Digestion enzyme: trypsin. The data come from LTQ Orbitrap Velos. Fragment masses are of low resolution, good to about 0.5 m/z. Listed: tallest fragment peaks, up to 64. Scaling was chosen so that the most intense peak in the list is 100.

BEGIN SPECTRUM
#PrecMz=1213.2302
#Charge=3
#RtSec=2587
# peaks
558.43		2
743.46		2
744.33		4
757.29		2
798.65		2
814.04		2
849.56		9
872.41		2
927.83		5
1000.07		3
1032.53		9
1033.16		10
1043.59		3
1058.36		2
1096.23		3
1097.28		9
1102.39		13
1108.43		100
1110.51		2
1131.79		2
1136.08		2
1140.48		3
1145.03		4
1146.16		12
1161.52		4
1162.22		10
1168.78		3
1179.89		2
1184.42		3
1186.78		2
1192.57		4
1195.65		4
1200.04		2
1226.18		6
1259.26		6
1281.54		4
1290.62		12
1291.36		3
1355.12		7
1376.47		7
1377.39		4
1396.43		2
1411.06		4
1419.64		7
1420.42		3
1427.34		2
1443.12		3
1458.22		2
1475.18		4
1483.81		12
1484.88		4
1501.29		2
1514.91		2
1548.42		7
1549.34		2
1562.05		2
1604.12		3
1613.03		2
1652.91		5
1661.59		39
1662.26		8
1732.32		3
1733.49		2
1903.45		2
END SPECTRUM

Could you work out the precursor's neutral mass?
Mass (neutral) 3636.669 Da, computed as (m/z − 1.00728) × 3.

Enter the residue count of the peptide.
It has 31 residues.

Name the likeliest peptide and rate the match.
TTIPEEEEEEEEEPIGVAIEEERFHQQGTPR [secure, 99%]

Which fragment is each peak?
y13++ = 814.04, y14++ = 849.56, y18++ = 1032.53, y19++ = 1097.28, y28-H2O+++ = 1102.39, y28+++ = 1108.43, y29+++ = 1146.16, y20++ = 1161.52, y21++ = 1226.18, y22++ = 1290.62, y23++ = 1355.12, y24++ = 1419.64, y25-H2O++ = 1475.18, y25++ = 1483.81, y28-H2O++ = 1652.91, y28++ = 1661.59, b30++ = 1732.32

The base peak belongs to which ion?
m/z 1108.43, ion y28+++, the last 28 residues (PEEEEEEEEEPIGVAIEEERFHQQGTPR), charge 3+.

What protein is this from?
Lamin-B1 (Lmnb1, G3V7U4), residues 548 to 578.